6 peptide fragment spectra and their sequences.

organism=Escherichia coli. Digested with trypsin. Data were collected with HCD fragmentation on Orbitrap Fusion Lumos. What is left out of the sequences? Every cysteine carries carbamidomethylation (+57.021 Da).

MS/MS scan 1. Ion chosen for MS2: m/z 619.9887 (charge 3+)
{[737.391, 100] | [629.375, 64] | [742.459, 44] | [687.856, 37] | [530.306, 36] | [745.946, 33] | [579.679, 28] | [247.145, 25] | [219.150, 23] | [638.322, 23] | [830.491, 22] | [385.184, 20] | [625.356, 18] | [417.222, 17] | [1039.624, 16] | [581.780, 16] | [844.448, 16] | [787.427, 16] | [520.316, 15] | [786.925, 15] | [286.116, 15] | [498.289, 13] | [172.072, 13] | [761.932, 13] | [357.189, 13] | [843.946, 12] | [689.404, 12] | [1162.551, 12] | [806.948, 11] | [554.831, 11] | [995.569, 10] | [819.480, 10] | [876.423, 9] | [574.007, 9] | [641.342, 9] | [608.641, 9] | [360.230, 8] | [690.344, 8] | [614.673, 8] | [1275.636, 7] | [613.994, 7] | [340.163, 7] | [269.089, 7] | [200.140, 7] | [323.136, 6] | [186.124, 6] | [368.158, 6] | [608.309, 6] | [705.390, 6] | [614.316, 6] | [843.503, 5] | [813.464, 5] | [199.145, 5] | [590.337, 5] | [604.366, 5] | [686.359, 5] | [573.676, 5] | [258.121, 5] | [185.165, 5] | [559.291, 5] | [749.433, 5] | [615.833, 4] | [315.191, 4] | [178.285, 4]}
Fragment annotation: [(690.34, "y7+"), (876.42, "y8+"), (1162.55, "y11+"), (581.78, "y11++"), (1275.64, "y12+"), (638.32, "y12++"), (687.86, "y13++"), (737.39, "y14++"), (786.93, "y15++"), (843.95, "y16++"), (172.07, "b2+"), (286.12, "b3+"), (385.18, "b4+"), (186.12, "y2-H2O+"), (269.09, "b3-NH3+"), (368.16, "b4-NH3+"), (258.12, "a3+"), (357.19, "a4+"), (614.32, "prec-NH3+++"), (787.43, "y15++ isotope"), (844.45, "y16++ isotope")]
Candidate sequences: {"GNNVVVLGTQWGDEGKGK": "90%"}
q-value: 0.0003

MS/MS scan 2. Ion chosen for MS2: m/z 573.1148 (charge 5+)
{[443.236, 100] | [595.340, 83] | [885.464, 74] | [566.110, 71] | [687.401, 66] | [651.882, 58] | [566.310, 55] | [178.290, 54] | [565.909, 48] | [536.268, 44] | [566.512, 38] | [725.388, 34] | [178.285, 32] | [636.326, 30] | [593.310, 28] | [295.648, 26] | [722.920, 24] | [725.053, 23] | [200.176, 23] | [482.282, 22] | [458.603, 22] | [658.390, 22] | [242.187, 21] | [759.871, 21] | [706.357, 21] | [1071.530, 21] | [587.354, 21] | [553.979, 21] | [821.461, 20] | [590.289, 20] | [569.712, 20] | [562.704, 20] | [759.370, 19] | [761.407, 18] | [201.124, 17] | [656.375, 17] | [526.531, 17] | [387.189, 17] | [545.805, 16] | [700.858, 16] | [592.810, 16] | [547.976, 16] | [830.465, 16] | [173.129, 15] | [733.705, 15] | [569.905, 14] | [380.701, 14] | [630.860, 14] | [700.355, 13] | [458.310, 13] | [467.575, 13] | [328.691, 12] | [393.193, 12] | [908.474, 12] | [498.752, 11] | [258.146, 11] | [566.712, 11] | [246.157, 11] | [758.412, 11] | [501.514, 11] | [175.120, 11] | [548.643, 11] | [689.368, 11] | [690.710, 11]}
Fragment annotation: [(175.12, "y1+"), (545.81, "b11++"), (595.34, "b12++"), (651.88, "b13++"), (687.40, "b14++"), (458.60, "b14+++"), (722.92, "b15++"), (482.28, "b15+++"), (830.47, "b17++"), (553.98, "b17+++"), (885.46, "y8-H2O+"), (443.24, "y8-H2O++"), (1071.53, "y10-H2O+"), (536.27, "y10-H2O++"), (592.81, "y11-H2O++"), (636.33, "y12-H2O++"), (700.36, "y13-H2O++"), (821.46, "b17-H2O++"), (569.71, "prec-NH3^5"), (173.13, "internal SI-CO"), (201.12, "internal SI"), (258.15, "internal SIG"), (387.19, "internal SIGE"), (700.86, "y13-H2O++ isotope")]
Candidate sequences: {"GHIINKGEAIGVIAAQSIGEPGTQLTMR": "90%"}
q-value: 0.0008

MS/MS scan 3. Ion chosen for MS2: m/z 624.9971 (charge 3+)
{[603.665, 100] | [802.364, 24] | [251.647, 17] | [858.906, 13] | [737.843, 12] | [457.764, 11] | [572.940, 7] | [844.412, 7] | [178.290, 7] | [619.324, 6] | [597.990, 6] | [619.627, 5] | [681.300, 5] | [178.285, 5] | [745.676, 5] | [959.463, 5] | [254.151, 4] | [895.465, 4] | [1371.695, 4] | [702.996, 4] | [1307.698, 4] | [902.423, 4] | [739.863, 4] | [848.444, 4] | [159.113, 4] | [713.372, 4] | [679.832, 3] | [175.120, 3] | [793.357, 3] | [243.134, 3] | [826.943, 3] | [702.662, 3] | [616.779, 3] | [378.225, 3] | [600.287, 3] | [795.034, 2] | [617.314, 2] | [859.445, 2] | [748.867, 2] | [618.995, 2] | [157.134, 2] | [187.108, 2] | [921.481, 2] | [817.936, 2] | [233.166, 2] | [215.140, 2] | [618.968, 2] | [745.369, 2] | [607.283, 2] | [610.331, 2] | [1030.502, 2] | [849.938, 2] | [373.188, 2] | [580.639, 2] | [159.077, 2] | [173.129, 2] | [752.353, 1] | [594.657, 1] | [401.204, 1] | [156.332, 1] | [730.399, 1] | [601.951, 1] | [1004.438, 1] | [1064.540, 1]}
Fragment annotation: [(175.12, "y1+"), (251.65, "y4++"), (617.31, "y5+"), (730.40, "y6+"), (457.76, "y8++"), (745.37, "b6+"), (373.19, "b6++"), (959.46, "b8+"), (1030.50, "b9+"), (1371.70, "b12+"), (849.94, "b15++"), (243.13, "y4-NH3++"), (600.29, "y5-NH3+"), (713.37, "y6-NH3+"), (610.33, "b5-CH4SO+"), (895.47, "b8-CH4SO+"), (1307.70, "b12-CH4SO+"), (603.67, "prec-CH4SO+++"), (619.00, "prec-H2O+++"), (619.32, "prec-NH3+++")]
Candidate sequences: {"RM[Oxidation]LQEAVDALLDNGRR": "90%"}
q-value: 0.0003

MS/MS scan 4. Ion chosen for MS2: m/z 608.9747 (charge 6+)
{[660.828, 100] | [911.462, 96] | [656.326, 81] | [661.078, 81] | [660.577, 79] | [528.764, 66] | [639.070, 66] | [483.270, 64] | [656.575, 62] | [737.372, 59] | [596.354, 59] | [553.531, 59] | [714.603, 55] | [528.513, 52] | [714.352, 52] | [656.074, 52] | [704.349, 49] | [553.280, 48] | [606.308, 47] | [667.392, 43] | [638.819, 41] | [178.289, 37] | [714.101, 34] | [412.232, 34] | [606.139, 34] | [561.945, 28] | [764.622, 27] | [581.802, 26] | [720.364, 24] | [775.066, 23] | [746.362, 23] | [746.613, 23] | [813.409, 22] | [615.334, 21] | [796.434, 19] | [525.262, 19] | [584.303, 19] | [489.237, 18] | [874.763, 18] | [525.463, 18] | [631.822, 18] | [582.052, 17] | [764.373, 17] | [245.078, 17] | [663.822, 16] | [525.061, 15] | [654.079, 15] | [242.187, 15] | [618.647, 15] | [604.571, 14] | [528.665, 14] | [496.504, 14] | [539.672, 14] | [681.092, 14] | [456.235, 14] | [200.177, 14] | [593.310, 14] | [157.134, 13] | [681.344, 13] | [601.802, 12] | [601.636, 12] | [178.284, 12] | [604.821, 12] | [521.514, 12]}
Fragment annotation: [(412.23, "y4+"), (483.27, "y5+"), (596.35, "y6+"), (667.39, "y7+"), (796.43, "y8+"), (911.46, "y9+"), (456.24, "y9++"), (606.31, "y12++"), (663.82, "y13++"), (720.36, "y14++"), (489.24, "b8++"), (561.95, "b14+++"), (618.65, "b16+++"), (704.35, "b18+++"), (737.37, "b19+++"), (775.07, "b20+++"), (813.41, "b21+++"), (606.14, "prec-NH3^6")]
Candidate sequences: {"RRPGMYTDTTRPNHLGQEVIDNSVDEALAGHAK": "90%"}
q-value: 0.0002

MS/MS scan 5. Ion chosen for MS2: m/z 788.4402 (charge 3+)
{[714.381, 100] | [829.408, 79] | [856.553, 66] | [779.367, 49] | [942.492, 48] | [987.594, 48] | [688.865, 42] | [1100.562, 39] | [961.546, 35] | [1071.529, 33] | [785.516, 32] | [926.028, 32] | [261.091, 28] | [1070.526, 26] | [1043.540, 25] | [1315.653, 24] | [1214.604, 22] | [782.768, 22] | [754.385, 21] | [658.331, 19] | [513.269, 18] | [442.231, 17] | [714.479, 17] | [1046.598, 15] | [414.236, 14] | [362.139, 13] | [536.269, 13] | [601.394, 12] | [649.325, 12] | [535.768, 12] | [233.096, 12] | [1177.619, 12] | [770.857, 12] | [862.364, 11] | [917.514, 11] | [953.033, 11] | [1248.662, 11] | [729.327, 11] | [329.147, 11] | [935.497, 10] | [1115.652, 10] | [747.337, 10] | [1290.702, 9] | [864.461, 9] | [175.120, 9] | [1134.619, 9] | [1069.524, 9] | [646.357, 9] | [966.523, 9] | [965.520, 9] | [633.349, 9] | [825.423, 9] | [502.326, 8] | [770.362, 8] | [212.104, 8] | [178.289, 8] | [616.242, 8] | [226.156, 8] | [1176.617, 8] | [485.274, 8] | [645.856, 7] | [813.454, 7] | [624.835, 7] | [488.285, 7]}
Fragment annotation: [(502.33, "y4+"), (601.39, "y5+"), (714.48, "y6+"), (785.52, "y7+"), (856.55, "y8+"), (987.59, "y9+"), (1115.65, "y10+"), (813.45, "y15++"), (926.03, "y17++"), (961.55, "y18++"), (1046.60, "y20++"), (329.15, "b4+"), (442.23, "b5+"), (513.27, "b6+"), (1134.62, "b12+"), (1248.66, "b13+"), (624.84, "b13++"), (688.87, "b14++"), (754.39, "b15++"), (825.42, "b17++"), (917.51, "y17-NH3++"), (953.03, "y18-NH3++"), (414.24, "a5+"), (485.27, "a6+"), (782.77, "prec-NH3+++")]
Candidate sequences: {"AAEGIAPKPLDANQMAALVELLK": "99%"}
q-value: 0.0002

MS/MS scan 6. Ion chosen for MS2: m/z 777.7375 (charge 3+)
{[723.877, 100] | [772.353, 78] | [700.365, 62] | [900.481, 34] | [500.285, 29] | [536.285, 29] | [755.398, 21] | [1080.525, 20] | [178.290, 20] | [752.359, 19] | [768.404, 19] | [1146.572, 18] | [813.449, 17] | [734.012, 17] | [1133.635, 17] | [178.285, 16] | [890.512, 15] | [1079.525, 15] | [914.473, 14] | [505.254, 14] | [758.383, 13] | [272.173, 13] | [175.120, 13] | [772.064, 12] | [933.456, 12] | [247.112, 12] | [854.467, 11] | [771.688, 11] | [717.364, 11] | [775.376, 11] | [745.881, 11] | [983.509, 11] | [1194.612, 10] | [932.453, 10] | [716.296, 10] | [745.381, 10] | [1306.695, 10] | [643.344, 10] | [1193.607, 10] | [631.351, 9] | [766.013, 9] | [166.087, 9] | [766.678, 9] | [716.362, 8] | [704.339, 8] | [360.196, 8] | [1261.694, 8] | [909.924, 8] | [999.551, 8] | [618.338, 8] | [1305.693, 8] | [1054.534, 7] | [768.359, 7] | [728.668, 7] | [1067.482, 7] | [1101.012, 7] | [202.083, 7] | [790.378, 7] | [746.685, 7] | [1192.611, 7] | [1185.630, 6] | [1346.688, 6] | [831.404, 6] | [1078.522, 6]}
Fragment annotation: [(175.12, "y1+"), (505.25, "y4+"), (618.34, "y5+"), (755.40, "y6+"), (854.47, "y7+"), (983.51, "y8+"), (1146.57, "y9+"), (1346.69, "y11+"), (704.34, "b6+"), (775.38, "b7+"), (1185.63, "b11+"), (1054.53, "b10-H2O+"), (772.06, "prec-NH3+++")]
Candidate sequences: {"KANQFDAPISIYEVHLGSWR": "99%"}
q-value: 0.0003